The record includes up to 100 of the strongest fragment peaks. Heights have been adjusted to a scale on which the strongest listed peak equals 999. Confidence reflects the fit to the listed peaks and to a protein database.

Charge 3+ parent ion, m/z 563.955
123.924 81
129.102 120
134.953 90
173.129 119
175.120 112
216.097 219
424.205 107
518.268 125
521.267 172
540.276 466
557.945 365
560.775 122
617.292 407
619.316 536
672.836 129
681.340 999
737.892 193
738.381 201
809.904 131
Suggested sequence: AGSIKDRDEVTGNATR
Match probability: 90%
Mods: none | Molecular formula: C67H116N24O27 | Monoisotopic mass: 1688.8442 Da | Explained intensity: 82% | Precursor neutral mass: 1688.843 Da | Stretches of unproven order: D6-V10, G12-T15
Peaks accounted for:
  175.12 y1
  216.10 b3
  518.27 y5
  521.27 y14³⁺
  540.28 y15³⁺
  557.95 p-H2O³⁺
  617.29 y11²⁺
  619.32 y6
  672.84 y12-NH3²⁺
  681.34 y12²⁺
  737.89 y13²⁺
  809.90 y15²⁺

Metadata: The sample comes from Paracoccus denitrificans SD1. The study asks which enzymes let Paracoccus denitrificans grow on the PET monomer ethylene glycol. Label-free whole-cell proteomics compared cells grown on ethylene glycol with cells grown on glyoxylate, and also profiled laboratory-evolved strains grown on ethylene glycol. Recorded for this sample: material: cells. Proteins were cut into peptides with trypsin. Instrument: Orbitrap Exploris 480, HCD.